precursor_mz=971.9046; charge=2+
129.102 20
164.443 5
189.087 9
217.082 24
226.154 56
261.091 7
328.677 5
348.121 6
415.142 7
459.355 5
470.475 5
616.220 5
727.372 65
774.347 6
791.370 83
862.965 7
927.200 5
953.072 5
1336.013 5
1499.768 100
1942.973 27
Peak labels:
mz,ion
791.37,y7
217.08,b2 +SE
129.10,y1-H2O
727.37,y7-CH4SO
774.35,y7-NH3
415.14,b4-H2O
189.09,a2
348.12,int SEM
Peptide candidates:
  SESEMETDSGVPQNTGM(+15.99)K (uncertain)
Precursor neutral mass: 1941.795 Da

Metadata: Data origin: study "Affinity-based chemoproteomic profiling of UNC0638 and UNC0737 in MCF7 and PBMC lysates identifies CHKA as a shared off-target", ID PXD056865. The origin of the sample is Homo sapiens. Sample details: strain: MCF7; material: whole cell lysate; extract: affinity pull-down on immobilised UNC0965 (biotinylated UNC0638). Protease: trypsin. Acquired on Q Exactive. Fragments with a clear isotope pattern were recalculated as singly charged ions.